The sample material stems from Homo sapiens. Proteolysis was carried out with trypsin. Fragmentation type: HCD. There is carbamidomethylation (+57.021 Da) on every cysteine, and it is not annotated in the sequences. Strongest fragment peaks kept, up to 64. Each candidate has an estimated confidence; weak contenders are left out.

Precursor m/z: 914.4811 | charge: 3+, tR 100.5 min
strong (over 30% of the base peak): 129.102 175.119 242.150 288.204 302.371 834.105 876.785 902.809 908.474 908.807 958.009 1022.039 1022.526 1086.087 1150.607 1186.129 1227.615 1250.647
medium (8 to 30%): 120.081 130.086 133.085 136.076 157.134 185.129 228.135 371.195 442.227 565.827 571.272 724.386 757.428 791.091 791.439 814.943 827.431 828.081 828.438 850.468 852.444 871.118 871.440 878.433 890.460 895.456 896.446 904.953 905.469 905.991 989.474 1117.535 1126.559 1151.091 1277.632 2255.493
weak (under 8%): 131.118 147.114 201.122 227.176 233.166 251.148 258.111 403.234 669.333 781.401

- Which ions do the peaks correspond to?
  175.119 y1, 288.204 y2, 565.827 y9++, 814.943 y13++, 850.468 y14++, 958.009 y16++, 1022.039 y17++, 1086.087 y18++, 1150.607 y19++, 1186.129 y20++, 791.091 y20+++, 1250.647 y21++, 834.105 y21+++, 876.785 y22+++, 242.150 b2, 371.195 b3, 442.227 b4, 571.272 b5, 827.431 b7, 1227.615 b21++, 905.991 y15-NH3++, 896.446 b8-H2O, 669.333 b12-NH3++, 908.474 p-H2O+++, 908.807 p-NH3+++, 157.134 internal AL-CO, 185.129 internal AL, 258.111 internal QE

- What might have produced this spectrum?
  LQEAEKQSQALQQELAMLREELR (secure)